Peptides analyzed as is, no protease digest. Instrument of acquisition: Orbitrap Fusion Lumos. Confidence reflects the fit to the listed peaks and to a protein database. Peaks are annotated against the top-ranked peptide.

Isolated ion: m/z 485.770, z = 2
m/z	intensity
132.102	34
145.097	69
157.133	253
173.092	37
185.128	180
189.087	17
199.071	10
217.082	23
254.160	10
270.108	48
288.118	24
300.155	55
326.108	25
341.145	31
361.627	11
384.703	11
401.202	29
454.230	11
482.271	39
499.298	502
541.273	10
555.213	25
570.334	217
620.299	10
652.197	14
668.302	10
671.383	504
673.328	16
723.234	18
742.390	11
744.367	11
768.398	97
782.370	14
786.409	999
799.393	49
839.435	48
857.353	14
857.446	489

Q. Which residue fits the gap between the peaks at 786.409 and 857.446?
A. Here the gap is 71.037, a match for alanine (A) with its residue mass of 71.037.

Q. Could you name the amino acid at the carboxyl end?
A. L/I, leucine or isoleucine.

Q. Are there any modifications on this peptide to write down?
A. No, none.

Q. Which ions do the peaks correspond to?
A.
y7 786.409
b5 499.298
y8 857.446
a2 157.133
b2 185.128
y7-H2O 768.398
b8 839.435
b5-NH3 482.271
y1 132.102
int(QDP) 341.145
y4-H2O 454.230
y7-H2O²⁺ 384.703
b7 742.390

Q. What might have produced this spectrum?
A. IARASQDPL
Assignment confidence: fairly confident

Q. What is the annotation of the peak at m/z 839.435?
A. The ion observed at m/z 839.435 is b8. It represents the first 8 residues (IARASQDP), charge 1+.

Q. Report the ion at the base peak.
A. Ion y7 is the peak at m/z 786.409: the last 7 residues (RASQDPL), charge 1+.

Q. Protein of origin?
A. Mucin-6 (MUC6, Q6W4X9), residues 990 to 998.

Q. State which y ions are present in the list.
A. y1, y7 and y8.